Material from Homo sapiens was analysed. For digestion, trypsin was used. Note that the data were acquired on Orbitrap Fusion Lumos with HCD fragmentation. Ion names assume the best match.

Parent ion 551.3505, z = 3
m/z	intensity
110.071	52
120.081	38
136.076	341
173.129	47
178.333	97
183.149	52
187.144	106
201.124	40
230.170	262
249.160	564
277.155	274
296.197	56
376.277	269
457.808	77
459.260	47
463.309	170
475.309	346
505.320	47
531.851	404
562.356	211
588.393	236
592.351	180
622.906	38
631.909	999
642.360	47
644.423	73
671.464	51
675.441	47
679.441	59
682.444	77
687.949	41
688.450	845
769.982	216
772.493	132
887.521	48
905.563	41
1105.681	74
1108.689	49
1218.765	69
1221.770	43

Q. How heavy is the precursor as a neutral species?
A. The m/z less the proton mass (1.00728), all multiplied by 3, is 1651.030 Da.

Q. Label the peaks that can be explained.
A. {"y1": 376.28, "y2": 463.31, "y3": 592.35, "y4++": 475.31, "y5++": 531.85, "y6++": 588.39, "y7++": 631.91, "y8++": 688.45, "y9++": 769.98, "b2": 277.16, "y7-H2O++": 622.91, "y8-H2O++": 679.44, "b4-H2O": 459.26, "a2": 249.16, "internal-IS-CO": 173.13, "internal-IS": 201.12, "internal-SLLK[TMT6plex]": 671.46, "imm Y": 136.08, "intact tag": 230.17}

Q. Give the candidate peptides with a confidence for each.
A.
1) IYISLLK[TMT6plex]ESK[TMT6plex] [99%]

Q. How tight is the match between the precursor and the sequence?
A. Theory gives m/z 551.3515; the error is then -1.8 ppm.

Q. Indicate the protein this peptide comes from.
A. Catenin delta-1 (CTNND1, O60716), residues 667 to 676.

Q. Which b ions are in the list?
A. b2.

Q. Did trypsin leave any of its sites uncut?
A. The peptide has 1, after K7.